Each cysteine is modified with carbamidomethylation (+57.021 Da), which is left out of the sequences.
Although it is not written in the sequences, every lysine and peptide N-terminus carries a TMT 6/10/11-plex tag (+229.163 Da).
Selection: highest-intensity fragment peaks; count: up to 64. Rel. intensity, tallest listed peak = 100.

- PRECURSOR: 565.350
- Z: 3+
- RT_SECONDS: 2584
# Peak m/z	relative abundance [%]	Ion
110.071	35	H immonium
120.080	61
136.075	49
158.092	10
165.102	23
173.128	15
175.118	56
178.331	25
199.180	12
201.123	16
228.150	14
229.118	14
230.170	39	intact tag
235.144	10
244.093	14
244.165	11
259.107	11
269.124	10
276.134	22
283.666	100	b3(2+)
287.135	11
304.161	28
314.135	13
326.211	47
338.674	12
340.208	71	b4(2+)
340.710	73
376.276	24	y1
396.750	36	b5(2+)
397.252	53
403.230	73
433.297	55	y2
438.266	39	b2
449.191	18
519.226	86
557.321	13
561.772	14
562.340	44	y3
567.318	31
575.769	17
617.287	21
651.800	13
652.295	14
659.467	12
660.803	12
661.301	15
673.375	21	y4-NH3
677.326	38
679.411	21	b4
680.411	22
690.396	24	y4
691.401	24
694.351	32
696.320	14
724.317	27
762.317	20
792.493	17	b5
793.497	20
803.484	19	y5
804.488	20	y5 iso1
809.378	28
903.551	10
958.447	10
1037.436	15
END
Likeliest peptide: AHQILVLQEGK (99%)
Calculated monoisotopic mass: 1693.0292 Da
Bond coverage: 9 of 10
Taxon: Homo sapiens
Residues the ladder does not order: A1-H2

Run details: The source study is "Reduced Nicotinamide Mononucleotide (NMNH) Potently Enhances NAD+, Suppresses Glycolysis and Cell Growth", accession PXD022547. Sample species: Homo sapiens. The sample: material: cultured cells. Proteins were cut into peptides with trypsin. How were the spectra acquired? On Orbitrap Fusion Lumos, using HCD.